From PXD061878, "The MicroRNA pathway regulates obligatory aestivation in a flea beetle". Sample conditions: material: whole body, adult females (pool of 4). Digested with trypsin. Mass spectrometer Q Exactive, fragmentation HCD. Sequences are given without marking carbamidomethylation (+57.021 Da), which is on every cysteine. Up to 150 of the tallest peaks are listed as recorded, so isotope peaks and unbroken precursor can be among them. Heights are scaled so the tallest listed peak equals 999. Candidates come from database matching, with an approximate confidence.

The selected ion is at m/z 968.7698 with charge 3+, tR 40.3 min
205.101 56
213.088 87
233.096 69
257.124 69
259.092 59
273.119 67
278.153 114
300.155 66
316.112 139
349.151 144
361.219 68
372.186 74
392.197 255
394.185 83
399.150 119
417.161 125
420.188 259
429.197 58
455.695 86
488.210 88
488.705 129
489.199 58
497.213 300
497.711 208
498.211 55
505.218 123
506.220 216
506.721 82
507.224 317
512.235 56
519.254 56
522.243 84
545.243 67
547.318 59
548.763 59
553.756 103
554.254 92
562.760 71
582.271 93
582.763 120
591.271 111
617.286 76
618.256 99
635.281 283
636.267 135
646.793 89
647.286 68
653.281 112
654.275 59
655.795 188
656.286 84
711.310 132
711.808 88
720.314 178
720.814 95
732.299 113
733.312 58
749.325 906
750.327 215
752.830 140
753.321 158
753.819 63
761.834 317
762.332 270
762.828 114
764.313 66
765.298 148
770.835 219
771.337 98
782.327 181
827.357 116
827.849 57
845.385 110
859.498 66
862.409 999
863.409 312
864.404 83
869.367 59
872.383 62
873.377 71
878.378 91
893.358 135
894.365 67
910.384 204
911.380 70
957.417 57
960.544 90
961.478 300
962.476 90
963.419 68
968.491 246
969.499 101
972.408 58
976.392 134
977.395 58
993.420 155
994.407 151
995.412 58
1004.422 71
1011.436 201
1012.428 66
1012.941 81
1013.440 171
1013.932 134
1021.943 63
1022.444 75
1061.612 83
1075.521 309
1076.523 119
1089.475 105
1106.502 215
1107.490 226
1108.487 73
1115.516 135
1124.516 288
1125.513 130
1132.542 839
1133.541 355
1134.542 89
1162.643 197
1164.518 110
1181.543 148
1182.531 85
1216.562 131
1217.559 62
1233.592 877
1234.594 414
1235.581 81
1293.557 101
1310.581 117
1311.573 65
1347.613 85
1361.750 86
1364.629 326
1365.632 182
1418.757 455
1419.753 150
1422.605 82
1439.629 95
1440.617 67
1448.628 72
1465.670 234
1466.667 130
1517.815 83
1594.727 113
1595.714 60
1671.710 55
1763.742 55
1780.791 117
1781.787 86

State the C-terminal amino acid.
Lysine (K).

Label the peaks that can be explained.
y2 +MK = 278.153, y3 +N = 392.197, y4 +D = 507.224, y5 +Q = 635.281, y6 +N = 749.325, y7 +L = 862.409, y8 +V = 961.478, y9 +N = 1075.521, y10 +G = 1132.542, y11 +T = 1233.592, y12 +M = 1364.629, y13 +T = 1465.670, y14 +E = 1594.727, y16 +GE = 1780.791, b2 +QQ = 257.124, b3 +H = 394.185, b4 +Q = 522.243, b5 +M = 653.281, b6 +E = 782.327, b7 +Q = 910.384, b7^2+ = 455.695, b8 +T = 1011.436, b8^2+ = 506.220, b9 +L = 1124.516, b9^2+ = 562.760, b10 +G = 1181.543, b10^2+ = 591.271, b11 +E = 1310.581, b11^2+ = 655.795, b12 +E = 1439.629, b12^2+ = 720.314, b13^2+ +T = 770.835, b14 +M = 1671.710, b17^2+ +TGN = 972.408, b18^2+ +V = 1021.943, y5-NH3 = 618.256, y6-NH3 = 732.299, y7-NH3 = 845.385, y10-NH3 = 1115.516, y11-NH3 = 1216.562, y12-NH3 = 1347.613, y16-NH3 = 1763.742, b4-NH3 = 505.218, b6-H2O = 764.313, b6-NH3 = 765.298, b7-NH3 = 893.358, b8-H2O = 993.420, b8-NH3 = 994.407, b8-H2O^2+ = 497.213, b9-H2O = 1106.502, b9-NH3 = 1107.490, b9-H2O^2+ = 553.756, b10-NH3 = 1164.518, b10-H2O^2+ = 582.271, b10-NH3^2+ = 582.763, b11-NH3 = 1293.557, b11-H2O^2+ = 646.793, b11-NH3^2+ = 647.286, b12-NH3 = 1422.605, b12-H2O^2+ = 711.310, b13-H2O^2+ = 761.834, b14-H2O^2+ = 827.357, b15-NH3^2+ = 878.378, b17-H2O^2+ = 963.419, b18-NH3^2+ = 1013.440, int. TM-CO = 205.101, int. TM = 233.096, int. EE = 259.092, int. TGN = 273.119, int. LGE = 300.155, int. GEE = 316.112, int. TGNV = 372.186, int. GEET = 417.161, int. LGEE = 429.197, b8-H2O^2+ isotope = 497.711, b8-H2O^2+ 2nd isotope = 498.211, b8^2+ isotope = 506.721, b9-H2O^2+ isotope = 554.254, b12-H2O^2+ isotope = 711.808, b12^2+ isotope = 720.814, y6 isotope = 750.327, b13-H2O^2+ isotope = 762.332, b13-H2O^2+ 2nd isotope = 762.828, b13^2+ isotope = 771.337, y7 isotope = 863.409, b7-NH3 isotope = 894.365, b7 isotope = 911.380, y8 isotope = 962.476, b8-NH3 isotope = 995.412, b18^2+ isotope = 1022.444, y9 isotope = 1076.523, b9-NH3 isotope = 1108.487, b9 isotope = 1125.513, y10 isotope = 1133.541, y10 2nd isotope = 1134.542, y11-NH3 isotope = 1217.559, y11 isotope = 1234.594, b11 isotope = 1311.573, y12 isotope = 1365.632, y13 isotope = 1466.667, y16 isotope = 1781.787

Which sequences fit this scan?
{"QQHQMEQTLGEETMTGNVLNQDNMK": "secure"}

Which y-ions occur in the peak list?
y2, y3, y4, y5, y6, y7, y8, y9, y10, y11, y12, y13, y14 and y16.